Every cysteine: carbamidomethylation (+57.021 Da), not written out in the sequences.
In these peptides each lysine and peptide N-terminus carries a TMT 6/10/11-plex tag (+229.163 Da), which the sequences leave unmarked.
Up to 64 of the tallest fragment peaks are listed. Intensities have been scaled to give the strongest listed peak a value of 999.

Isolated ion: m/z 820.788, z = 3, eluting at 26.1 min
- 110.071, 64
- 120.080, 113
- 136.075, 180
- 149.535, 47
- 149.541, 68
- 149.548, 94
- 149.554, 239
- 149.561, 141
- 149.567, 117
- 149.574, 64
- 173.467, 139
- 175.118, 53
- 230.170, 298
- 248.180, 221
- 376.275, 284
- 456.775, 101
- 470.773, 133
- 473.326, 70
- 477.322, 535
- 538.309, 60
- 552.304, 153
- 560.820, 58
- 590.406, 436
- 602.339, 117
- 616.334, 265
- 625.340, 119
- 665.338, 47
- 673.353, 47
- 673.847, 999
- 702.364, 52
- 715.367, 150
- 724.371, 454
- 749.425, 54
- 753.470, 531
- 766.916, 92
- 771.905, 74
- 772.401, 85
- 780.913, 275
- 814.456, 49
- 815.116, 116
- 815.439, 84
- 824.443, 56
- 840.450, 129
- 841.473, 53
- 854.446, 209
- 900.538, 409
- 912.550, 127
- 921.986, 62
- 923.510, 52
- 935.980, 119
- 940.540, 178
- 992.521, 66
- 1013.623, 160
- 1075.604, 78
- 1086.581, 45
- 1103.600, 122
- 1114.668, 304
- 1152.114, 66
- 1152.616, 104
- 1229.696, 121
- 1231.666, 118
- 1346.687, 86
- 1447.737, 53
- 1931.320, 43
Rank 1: ERPASAVYQN[+0.9840]TLFYITK
Probability correct: 95%
Formula: C108[13C]8H180N24[15N]2O32
Matched intensity: 75%
Backbone bonds with an ion: 11 of 16
Measured neutral mass: 2459.342 Da
Interpreted peaks:
* 120.080 = Imm-F
* 136.075 = Imm-Y
* 230.170 = tag ion
* 376.275 = y1+
* 470.773 = b7++
* 477.322 = y2+
* 552.304 = b8++
* 590.406 = y3+
* 616.334 = b9++
* 665.338 = b10-NH3++
* 673.847 = b10++
* 715.367 = b11-H2O++
* 724.371 = b11++
* 753.470 = y4+
* 771.905 = b12-H2O++
* 772.401 = b12-NH3++
* 780.913 = b12++
* 815.116 = precursor-NH3+++
* 824.443 = b6-NH3+
* 841.473 = b6+
* 854.446 = b13++
* 900.538 = y5+
* 912.550 = a7+
* 923.510 = b7-NH3+
* 935.980 = b14++
* 940.540 = b7+
* 992.521 = b15++
* 1013.623 = y6+
* 1075.604 = a8+
* 1086.581 = b8-NH3+
* 1103.600 = b8+
* 1114.668 = y7+
* 1229.696 = y8+
* 1231.666 = b9+
* 1346.687 = b10+
* 1447.737 = b11+

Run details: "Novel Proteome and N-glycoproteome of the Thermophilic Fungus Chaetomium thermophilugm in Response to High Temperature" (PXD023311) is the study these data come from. Sample species: Thermochaetoides thermophila. Experimental condition: strain: CGMCC 3.17990; material: mycelium; medium: CCM medium; time: 3 days growth; temperature: 30, 50 and 55 °C mixed in one TMT set; fraction: 12. Digest: trypsin. Setup: Q Exactive Plus, HCD.